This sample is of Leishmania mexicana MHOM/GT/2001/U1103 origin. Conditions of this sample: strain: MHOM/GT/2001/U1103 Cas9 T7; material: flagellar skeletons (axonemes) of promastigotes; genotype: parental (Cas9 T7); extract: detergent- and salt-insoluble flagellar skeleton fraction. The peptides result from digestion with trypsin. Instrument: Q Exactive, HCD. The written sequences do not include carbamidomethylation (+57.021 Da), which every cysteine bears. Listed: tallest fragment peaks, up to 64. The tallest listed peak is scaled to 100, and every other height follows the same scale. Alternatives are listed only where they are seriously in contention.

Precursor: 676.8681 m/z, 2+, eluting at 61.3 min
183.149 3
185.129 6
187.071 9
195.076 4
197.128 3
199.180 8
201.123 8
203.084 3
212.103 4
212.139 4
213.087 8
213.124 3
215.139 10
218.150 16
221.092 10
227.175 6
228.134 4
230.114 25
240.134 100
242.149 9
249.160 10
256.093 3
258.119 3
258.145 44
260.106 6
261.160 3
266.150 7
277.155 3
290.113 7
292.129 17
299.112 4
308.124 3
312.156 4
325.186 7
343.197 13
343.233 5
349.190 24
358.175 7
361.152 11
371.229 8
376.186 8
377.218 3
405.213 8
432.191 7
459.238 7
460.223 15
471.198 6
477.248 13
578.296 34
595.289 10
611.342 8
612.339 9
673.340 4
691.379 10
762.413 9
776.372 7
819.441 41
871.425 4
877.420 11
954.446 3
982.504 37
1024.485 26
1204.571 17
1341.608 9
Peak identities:
y2+ 218.150
y3+ 349.190
y4+ 477.248
y5+ 578.296
y6+ 691.379
y7+ 762.413
y8+ 819.441
y9+ 982.504
b3+ 258.145
b4+ 371.229
y2-NH3+ 201.123
y4-H2O+ 459.238
y4-NH3+ 460.223
b3-H2O+ 240.134
a4+ 343.233
int(AI) 185.129
int(IT-H2O) 197.128
int(LL-CO) 199.180
int(MA) 203.084
int(TQ-H2O) 212.103
int(IT) 215.139
int(YG) 221.092
int(LL) 227.175
int(TQ) 230.114
int(GAI) 242.149
int(LY-CO) 249.160
int(QM) 260.106
int(LY) 277.155
int(YGA) 292.129
int(ITQ-H2O) 325.186
int(ITQ) 343.197
int(TQM) 361.152
int(LYGA) 405.213
int(TQMA) 432.191
Ranking:
- GSLLYGAITQMAK, very high
PTMs: none
Chemical formula: C60H101N15O18S
Theoretical neutral mass: 1351.7170 Da
Precursor error: +3.5 ppm
Source protein: Dynein heavy chain (LMXM_14_1060, E9APV2)
Protein positions: 3248-3260
Species: Leishmania mexicana
Precursor neutral mass: 1351.722 Da